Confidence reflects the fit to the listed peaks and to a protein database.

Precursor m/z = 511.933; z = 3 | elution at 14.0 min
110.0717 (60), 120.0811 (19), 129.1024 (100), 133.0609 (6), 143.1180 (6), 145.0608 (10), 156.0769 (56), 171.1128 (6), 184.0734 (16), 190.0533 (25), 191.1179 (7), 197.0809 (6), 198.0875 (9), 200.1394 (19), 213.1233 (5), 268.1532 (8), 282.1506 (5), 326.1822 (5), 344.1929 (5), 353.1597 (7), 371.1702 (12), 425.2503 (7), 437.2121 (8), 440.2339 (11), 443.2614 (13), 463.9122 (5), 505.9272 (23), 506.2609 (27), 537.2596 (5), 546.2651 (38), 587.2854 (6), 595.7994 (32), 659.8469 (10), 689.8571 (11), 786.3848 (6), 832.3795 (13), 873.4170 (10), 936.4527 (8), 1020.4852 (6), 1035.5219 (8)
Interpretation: GSAKVAFSATRSTNH
Estimated probability: 0.99
Mods: none | Monoisotopic mass: 1532.7696 Da | Bond coverage: 9 of 14 | Source protein: Cerebellin-2 (Cbln2, Q8BGU2) | Location: 89-103 | Measured neutral mass: 1532.777 Da | Order not fixed by the main ion series: G1-S2, A9-S12, T13-N14
Fragment ions:
| m/z | ion |
|---|---|
| 110.0717 | imm. H |
| 120.0811 | imm. F |
| 143.1180 | internal VA-CO |
| 145.0608 | b2 |
| 156.0769 | y1 |
| 171.1128 | internal VA |
| 198.0875 | b3-H2O |
| 200.1394 | internal AK |
| 326.1822 | b4-H2O |
| 344.1929 | b4 |
| 353.1597 | y3-H2O |
| 371.1702 | y3 |
| 425.2503 | b5-H2O |
| 437.2121 | y8(2+) |
| 440.2339 | y12(3+) |
| 443.2614 | b5 |
| 463.9122 | y13(3+) |
| 505.9272 | prec-H2O(3+) |
| 506.2609 | prec-H2O(3+) isotope |
| 537.2596 | y10-H2O(2+) |
| 546.2651 | y10(2+) |
| 587.2854 | y11-NH3(2+) |
| 595.7994 | y11(2+) |
| 659.8469 | y12(2+) |
| 689.8571 | b14(2+) |
| 786.3848 | y7 |
| 873.4170 | y8 |
| 1020.4852 | y9 |

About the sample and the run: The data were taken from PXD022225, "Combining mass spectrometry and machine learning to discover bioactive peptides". Sample: Mus musculus. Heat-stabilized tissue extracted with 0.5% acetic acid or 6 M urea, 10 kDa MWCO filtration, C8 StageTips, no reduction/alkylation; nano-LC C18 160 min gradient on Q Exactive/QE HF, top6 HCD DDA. Experimental condition: material: brain; strain: C57BL/KS; genotype: Lepr db/+; health: lean control; time: age 15 weeks. No protease was added before measurement. Dissociation method: HCD.